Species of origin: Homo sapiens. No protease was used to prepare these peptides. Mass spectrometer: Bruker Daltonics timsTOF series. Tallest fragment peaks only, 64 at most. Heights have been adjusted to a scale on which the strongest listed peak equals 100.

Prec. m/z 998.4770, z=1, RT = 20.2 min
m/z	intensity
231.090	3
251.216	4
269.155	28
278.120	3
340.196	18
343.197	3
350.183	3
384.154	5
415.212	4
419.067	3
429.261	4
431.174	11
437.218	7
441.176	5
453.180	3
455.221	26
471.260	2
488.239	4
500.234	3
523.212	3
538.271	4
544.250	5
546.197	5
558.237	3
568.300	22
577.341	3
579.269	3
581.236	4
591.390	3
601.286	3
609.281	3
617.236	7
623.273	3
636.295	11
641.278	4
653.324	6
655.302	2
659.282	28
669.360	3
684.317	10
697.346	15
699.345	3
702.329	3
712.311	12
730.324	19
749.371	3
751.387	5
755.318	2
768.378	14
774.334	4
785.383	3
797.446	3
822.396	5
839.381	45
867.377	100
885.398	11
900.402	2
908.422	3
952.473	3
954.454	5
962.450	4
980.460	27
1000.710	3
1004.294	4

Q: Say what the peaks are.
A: 269.155 is y2 +HL, 340.196 is y3 +A, 455.221 is y4 +D, 568.300 is y5 +I, 697.346 is y6 +E, 768.378 is y7 +A, 231.090 is b2 +TE, 431.174 is b4 +AE, 544.250 is b5 +I, 659.282 is b6 +D, 730.324 is b7 +A, 867.377 is b8 +H, 437.218 is y4-H2O, 641.278 is b6-H2O, 712.311 is b7-H2O, 702.329 is a7, 839.381 is a8, 980.460 is parent-H2O

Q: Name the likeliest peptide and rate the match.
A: TEAEIDAHL 99%